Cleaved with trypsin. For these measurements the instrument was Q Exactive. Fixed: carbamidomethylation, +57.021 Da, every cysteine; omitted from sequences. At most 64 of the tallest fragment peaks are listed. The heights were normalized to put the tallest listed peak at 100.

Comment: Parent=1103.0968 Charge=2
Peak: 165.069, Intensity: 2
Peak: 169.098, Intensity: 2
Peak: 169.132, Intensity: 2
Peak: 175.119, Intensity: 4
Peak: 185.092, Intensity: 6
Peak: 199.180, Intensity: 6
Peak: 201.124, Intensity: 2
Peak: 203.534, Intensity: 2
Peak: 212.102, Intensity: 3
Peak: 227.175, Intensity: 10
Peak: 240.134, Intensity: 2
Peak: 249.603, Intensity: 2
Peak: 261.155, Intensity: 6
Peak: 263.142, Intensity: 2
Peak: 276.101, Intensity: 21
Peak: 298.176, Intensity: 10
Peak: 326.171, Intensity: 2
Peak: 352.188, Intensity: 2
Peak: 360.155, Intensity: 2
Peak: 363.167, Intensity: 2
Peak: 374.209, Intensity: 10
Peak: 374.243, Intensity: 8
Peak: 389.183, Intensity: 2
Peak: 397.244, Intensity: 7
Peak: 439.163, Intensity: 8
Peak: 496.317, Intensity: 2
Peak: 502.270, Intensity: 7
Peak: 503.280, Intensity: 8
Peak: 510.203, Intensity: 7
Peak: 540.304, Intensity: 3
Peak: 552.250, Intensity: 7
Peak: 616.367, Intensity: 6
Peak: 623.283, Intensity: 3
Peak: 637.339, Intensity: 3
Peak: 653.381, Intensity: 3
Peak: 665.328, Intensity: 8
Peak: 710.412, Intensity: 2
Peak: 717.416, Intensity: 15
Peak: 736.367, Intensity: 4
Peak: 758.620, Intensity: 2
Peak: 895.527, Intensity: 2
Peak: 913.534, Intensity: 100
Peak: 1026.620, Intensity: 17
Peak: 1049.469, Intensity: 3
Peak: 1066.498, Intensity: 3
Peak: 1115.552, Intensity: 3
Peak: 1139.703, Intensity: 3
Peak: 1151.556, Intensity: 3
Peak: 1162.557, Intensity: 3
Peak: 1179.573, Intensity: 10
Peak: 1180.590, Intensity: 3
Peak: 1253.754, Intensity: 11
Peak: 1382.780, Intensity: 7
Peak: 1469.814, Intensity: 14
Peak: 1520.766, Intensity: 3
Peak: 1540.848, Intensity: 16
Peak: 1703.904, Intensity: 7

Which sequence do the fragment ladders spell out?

In neutral form, the 2+ precursor at m/z 1103.0968 has a mass of 2204.179 Da.

Take water plus a proton (19.018) as the start and read the y series from the C-terminus:
y(n) 261.155: +242.137 = a gap consistent with E + L/I, or K + N
y(n) 374.243: +113.088 = L/I
y(n) 503.280: +129.037 = E
y(n) 616.367: +113.087 = L/I
y(n) 717.416: +101.049 = T
y(n) 913.534: +196.118 = a gap consistent with P + V
y(n) 1026.620: +113.086 = L/I
y(n) 1139.703: +113.083 = L/I
y(n) 1253.754: +114.051 = N
y(n) 1382.780: +129.026 = E
y(n) 1469.814: +87.034 = S
y(n) 1540.848: +71.034 = A
y(n) 1703.904: +163.056 = Y
From the end of the y ladder to the whole peptide (MH+): 501.28 = an unassigned stretch

b series (read from the N-terminus; start 1.007, a proton):
b2 227.175: +226.168 = a gap consistent with L/I + L/I
b3 374.209: +147.034 = M(+15.99)
b4 502.270: +128.061 = Q
b5 665.328: +163.058 = Y
b6 736.367: +71.039 = A
b(n) 1066.498: +330.131 = an unassigned stretch
b(n) 1179.573: +113.075 = L/I

Together the steps give {226.168}M(ox)QYASENLL{196.118}TLEL{242.137}, with each open stretch written as its mass. Mass does not tell L from I, so L stands for either.

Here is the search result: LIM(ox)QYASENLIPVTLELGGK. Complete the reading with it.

- LI: calculated 226.168, observed 226.168
- PV: calculated 196.121, observed 196.118
- GGK: calculated 242.138, observed 242.137
Calculated mass 2204.176 Da; observed 2204.179 Da.

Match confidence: 99%
Ion assignments:
* 199.18 = a2
* 201.12 = int(VT)
* 227.18 = b2
* 261.16 = y3
* 276.10 = int(M(ox)Q)
* 298.18 = int(PVT)
* 363.17 = int(QYA)
* 374.21 = b3
* 374.24 = y4
* 389.18 = int(IM(ox)Q)
* 439.16 = int(M(ox)QY)
* 502.27 = b4
* 503.28 = y5
* 510.20 = int(M(ox)QYA)
* 540.30 = int(PVTLE)
* 552.25 = int(IM(ox)QY)
* 616.37 = y6
* 637.34 = a5
* 653.38 = int(PVTLEL)
* 665.33 = b5
* 717.42 = y7
* 736.37 = b6
* 895.53 = y9-H2O
* 913.53 = y9
* 1026.62 = y10
* 1049.47 = b9-NH3
* 1066.50 = b9
* 1139.70 = y11
* 1162.56 = b10-NH3
* 1179.57 = b10
* 1253.75 = y12
* 1382.78 = y13
* 1469.81 = y14
* 1540.85 = y15
* 1703.90 = y16